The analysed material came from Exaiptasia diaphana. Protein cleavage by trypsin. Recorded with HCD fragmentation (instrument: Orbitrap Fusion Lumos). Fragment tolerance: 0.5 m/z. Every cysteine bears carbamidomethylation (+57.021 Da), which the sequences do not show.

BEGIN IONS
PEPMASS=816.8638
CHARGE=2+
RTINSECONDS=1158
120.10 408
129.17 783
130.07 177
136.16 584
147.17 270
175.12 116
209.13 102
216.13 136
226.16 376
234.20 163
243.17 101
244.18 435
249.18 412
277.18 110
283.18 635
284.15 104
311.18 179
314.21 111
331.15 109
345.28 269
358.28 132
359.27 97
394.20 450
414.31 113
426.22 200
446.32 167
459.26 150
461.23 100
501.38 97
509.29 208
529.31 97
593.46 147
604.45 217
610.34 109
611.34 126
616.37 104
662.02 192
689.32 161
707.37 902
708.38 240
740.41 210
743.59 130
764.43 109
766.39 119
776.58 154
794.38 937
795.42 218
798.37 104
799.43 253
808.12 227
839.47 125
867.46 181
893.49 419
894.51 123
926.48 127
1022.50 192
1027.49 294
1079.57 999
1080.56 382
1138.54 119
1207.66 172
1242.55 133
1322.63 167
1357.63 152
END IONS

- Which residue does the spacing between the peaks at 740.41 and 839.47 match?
  The difference is 99.06, which corresponds to valine (V), residue mass 99.07.

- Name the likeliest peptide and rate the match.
  FYDKGEVSPTDCSK
Confidence in the match: 0.99
Next best: none

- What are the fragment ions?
  129.17	y1-H2O
136.16	immonium Y
147.17	y1
234.20	y2
283.18	a2
311.18	b2
394.20	y3
426.22	b3
509.29	y4
604.45	y11++
610.34	y5
611.34	b5
662.02	y12++
689.32	y6-H2O
707.37	y6
708.38	y6 isotope
740.41	b6
743.59	y13++
794.38	y7
795.42	y7 isotope
808.12	precursor-H2O++
839.47	b7
893.49	y8
894.51	y8 isotope
926.48	b8
1022.50	y9
1079.57	y10
1080.56	y10 isotope
1207.66	y11
1322.63	y12

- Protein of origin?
  Uncharacterized protein (A0A913YQI2), residues 1344 to 1357.